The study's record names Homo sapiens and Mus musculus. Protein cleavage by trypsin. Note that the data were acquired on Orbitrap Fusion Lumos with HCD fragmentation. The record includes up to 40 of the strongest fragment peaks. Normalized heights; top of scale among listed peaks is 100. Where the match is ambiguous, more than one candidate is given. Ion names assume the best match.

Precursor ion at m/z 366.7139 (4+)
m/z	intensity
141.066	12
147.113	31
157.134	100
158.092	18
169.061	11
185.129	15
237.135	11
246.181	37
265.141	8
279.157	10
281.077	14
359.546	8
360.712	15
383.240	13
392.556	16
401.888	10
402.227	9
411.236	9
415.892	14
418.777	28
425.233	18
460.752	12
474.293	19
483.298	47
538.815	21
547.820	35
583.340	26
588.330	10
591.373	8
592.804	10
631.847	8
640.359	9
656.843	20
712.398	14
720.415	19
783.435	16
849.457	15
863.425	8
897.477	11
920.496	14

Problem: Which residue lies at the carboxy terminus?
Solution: K, lysine.

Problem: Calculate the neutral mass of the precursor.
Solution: Neutral mass: 1462.826 Da; formula: (m/z − 1.00728) × 4.

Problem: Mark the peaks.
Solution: {"y1 +K": 147.113, "y2 +V": 246.181, "y3 +H": 383.240, "y7^2": 418.777, "y8^2 +E": 483.298, "y9^2 +E": 547.820, "y10^2 +A": 583.340, "y11^2 +N": 640.359, "b2 +AL": 185.129, "y8-H2O^2": 474.293, "y9-H2O^2": 538.815, "y11-NH3^2": 631.847, "a2": 157.134, "internal-HV": 237.135}

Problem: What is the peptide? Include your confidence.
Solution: ALNAEEARLLHVK
Confidence: 99%

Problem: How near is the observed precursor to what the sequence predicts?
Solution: A theoretical m/z of 366.7137 puts the error at +0.6 ppm.

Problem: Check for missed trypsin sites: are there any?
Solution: 1 altogether: after R8.

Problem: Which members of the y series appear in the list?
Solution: y1, y2, y3, y7, y8, y9, y10 and y11.